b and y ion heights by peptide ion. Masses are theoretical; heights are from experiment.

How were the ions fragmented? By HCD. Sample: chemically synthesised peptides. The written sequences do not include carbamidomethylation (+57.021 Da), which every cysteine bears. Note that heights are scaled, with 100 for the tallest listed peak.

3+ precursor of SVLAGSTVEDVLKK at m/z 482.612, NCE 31
147.113=41 (y(1))
187.108=88 (b(2))
275.208=21 (y(2))
300.192=18 (b(3))
366.219=6 (y(6)^2+)
388.292=12 (y(3))
415.753=6 (y(7)^2+)
466.277=18 (y(8)^2+)
487.360=12 (y(4))
509.793=21 (y(9)^2+)
538.303=74 (y(10)^2+)
573.822=100 (y(11)^2+)
602.387=18 (y(5))
630.364=88 (y(12)^2+)
731.430=53 (y(6))
830.498=32 (y(7))
931.546=24 (y(8))
1018.578=9 (y(9))
1075.599=41 (y(10))
1146.636=12 (y(11))

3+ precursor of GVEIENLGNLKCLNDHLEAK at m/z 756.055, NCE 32
147.113=8 (y(1))
157.097=100 (b(2))
218.150=24 (y(2))
286.140=70 (b(3))
347.193=20 (y(3))
399.224=8 (b(4))
460.277=16 (y(4))
528.266=3 (b(5))
550.264=3 (y(9)^2+)
597.336=31 (y(5))
614.311=13 (y(10)^2+)
642.309=2 (b(6))
670.853=6 (y(11)^2+)
712.362=8 (y(6))
727.875=7 (y(12)^2+)
755.393=2 (b(7))
756.385=72 (y(13)^2+)
812.415=3 (b(8))
812.927=25 (y(14)^2+)
826.405=23 (y(7))
869.949=40 (y(15)^2+)
903.944=1 (b(16)^2+)
926.458=28 (b(9))
934.470=64 (y(16)^2+)
939.489=12 (y(8))
991.012=39 (y(17)^2+)
1025.007=1 (b(18)^2+)
1055.533=30 (y(18)^2+)
1099.520=30 (y(9))
1227.615=15 (y(10))
1340.699=4 (y(11))
1454.742=1 (y(12))
1511.763=8 (y(13))
1624.848=1 (y(14))

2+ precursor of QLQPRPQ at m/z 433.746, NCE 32
242.150=9 (b(2))
244.129=13 (y(2))
360.711=4 (b(6)^2+)
370.208=4 (b(3))
400.230=6 (y(3))
497.283=100 (y(4))
625.342=42 (y(5))
738.426=8 (y(6))